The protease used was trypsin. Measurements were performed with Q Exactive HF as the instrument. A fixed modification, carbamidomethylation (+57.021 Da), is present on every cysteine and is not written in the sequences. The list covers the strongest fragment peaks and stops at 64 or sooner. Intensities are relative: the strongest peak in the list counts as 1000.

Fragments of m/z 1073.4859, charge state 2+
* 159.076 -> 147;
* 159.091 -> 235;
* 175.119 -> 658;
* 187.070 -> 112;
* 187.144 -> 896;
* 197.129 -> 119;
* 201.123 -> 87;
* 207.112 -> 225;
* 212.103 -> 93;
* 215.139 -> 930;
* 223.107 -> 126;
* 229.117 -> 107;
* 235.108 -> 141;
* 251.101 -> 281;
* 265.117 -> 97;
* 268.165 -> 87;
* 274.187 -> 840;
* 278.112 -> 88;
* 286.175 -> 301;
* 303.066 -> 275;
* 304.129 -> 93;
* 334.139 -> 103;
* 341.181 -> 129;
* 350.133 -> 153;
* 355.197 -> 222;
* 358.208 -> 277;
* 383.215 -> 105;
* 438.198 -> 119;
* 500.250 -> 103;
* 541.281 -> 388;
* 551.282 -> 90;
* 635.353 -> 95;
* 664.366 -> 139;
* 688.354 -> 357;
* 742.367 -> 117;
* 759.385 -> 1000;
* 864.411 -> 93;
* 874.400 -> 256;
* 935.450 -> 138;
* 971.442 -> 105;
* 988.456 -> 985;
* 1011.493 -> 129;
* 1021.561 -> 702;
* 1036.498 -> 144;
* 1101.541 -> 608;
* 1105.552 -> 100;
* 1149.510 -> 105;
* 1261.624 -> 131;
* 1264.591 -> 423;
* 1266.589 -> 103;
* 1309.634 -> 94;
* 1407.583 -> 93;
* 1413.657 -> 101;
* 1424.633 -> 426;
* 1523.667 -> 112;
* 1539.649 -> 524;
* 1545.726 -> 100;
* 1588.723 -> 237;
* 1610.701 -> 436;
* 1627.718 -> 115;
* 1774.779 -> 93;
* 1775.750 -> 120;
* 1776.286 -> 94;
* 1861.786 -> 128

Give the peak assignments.
y1 +R: 175.12
y3 +AH: 383.22
y5 +GT: 541.28
y6 +F: 688.35
y7 +A: 759.39
y8 +D: 874.40
y9 +N: 988.46
y10 +I: 1101.54
y10^2+: 551.28
y11 +Y: 1264.59
y12 +C: 1424.63
y13 +D: 1539.65
y14 +A: 1610.70
b2 +TL: 215.14
b3 +A: 286.18
y7-NH3: 742.37
y9-NH3: 971.44
y12-NH3: 1407.58
b2-H2O: 197.13
b3-H2O: 268.17
b4-H2O: 355.20
a2: 187.14
int(AS): 159.08
int(AD): 187.07
int(YA-CO): 207.11
int(SY-CO): 223.11
int(YA): 235.11
int(SY): 251.10
int(DAF): 334.14
int(YAD): 350.13

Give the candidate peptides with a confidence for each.
TLASYADCYINDAFGTAHR, firm